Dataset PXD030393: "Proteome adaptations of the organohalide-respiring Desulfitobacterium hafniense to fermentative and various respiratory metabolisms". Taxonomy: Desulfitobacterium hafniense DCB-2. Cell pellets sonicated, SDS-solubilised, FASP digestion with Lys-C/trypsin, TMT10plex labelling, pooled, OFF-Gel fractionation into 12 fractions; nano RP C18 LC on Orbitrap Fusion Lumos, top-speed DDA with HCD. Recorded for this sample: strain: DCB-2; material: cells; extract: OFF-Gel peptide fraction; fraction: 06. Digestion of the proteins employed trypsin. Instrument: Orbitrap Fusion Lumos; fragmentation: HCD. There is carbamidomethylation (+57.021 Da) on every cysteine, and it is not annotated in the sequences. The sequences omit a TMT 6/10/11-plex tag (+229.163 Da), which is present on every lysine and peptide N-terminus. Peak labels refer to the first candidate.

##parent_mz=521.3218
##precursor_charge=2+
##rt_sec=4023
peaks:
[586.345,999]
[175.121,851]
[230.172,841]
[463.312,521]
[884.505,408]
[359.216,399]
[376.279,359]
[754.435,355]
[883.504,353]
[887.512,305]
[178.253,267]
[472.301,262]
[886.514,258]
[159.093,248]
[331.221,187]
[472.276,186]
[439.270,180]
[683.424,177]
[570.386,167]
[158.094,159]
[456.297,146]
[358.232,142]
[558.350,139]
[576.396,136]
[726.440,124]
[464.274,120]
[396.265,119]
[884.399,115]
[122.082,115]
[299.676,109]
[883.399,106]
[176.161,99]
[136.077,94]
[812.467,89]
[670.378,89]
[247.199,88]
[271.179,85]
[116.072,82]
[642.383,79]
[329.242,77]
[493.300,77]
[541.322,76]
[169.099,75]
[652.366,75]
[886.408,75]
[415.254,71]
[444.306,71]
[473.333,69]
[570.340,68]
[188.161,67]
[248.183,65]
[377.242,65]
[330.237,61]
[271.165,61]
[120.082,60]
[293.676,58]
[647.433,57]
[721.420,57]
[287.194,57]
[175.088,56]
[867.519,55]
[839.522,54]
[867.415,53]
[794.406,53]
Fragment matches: 175.121 y1 +R | 456.297 y4 +PAL | 570.340 y5 +N | 683.424 y6 +L | 359.216 b1 +E | 472.301 b2 +L | 586.345 b3 +N | 754.435 b5 +PA | 867.519 b6 +L | 158.094 y1-17 | 271.179 y2-17 | 439.270 y4-17 | 331.221 a1 | 444.306 a2 | 558.350 a3 | 726.440 a5 | 839.522 a6 | 230.172 cleaved tag
Leading candidate: ELNPALR (98%)
Mods: only the fixed ones
Monoisotopic mass: 1040.6181 Da
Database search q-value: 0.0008
Protein match: endopeptidase La (Dhaf_4930, B8G0I8)
Residues: 378-384
Taxon: Desulfitobacterium hafniense
Measured neutral mass: 1040.629 Da